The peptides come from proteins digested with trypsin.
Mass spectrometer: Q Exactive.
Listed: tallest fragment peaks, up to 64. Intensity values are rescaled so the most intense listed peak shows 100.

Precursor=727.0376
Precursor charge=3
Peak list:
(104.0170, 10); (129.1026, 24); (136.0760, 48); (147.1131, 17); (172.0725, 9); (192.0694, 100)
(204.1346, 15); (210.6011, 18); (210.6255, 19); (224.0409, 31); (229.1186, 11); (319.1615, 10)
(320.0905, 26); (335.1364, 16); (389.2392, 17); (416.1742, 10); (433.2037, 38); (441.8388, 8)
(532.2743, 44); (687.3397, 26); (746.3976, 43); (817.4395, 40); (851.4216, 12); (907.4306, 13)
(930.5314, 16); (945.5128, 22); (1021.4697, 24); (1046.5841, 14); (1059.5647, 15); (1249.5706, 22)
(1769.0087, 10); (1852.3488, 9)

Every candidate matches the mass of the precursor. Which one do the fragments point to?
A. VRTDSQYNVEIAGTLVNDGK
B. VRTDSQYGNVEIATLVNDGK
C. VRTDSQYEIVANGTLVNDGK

B, namely VRTDSQYGNVEIATLVNDGK.

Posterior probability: 99%
Peak assignments:
ion	m/z
y1	147.11
y2	204.13
y3	319.16
y4	433.20
y5	532.27
y7	746.40
y8	817.44
y9	930.53
y10	1059.56
b6	687.34
b8	907.43
b9	1021.47
b11	1249.57
y1-H2O	129.10
y4-NH3	416.17
int(GN)	172.07
int(VE)	229.12
int(YGN)	335.14
immonium Y	136.08